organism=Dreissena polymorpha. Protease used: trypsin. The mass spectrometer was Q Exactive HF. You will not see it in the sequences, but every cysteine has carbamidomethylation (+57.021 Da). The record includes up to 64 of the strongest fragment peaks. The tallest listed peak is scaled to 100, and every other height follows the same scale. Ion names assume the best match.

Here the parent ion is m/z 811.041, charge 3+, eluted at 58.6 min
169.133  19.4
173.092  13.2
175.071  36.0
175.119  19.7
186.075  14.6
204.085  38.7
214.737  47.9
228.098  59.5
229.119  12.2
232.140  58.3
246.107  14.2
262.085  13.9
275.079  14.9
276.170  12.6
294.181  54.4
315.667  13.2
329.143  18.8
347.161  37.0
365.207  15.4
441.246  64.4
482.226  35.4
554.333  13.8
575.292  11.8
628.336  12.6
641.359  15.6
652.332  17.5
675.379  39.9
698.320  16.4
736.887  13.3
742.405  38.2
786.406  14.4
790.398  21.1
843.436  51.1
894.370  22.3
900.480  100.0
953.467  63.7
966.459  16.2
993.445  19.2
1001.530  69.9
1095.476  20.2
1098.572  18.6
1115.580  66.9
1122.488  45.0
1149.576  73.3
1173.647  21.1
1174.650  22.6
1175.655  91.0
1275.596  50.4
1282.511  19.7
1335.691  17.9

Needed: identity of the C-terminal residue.
Arginine, i.e. R.

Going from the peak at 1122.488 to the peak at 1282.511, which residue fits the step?
The match is cysteine (C) with carbamidomethylation: gap 160.023, residue mass 160.031.

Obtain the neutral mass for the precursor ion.
From (m/z − 1.00728) × 3 we get 2430.101 Da.

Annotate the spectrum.
m/z 175.119: y1 +R
m/z 232.140: y2 +G
m/z 347.161: y3 +N(+0.98)
m/z 675.379: y6 +SLK
m/z 790.398: y7 +D
m/z 953.467: y8 +Y
m/z 1149.576: y10 +PV
m/z 575.292: y10²⁺
m/z 894.370: b7
m/z 993.445: b8 +V
m/z 1122.488: b9 +E
m/z 1282.511: b10 +C
m/z 175.071: a2

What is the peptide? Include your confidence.
SDFRCEVVECPVYDSLKN(+0.98)GR [0.98]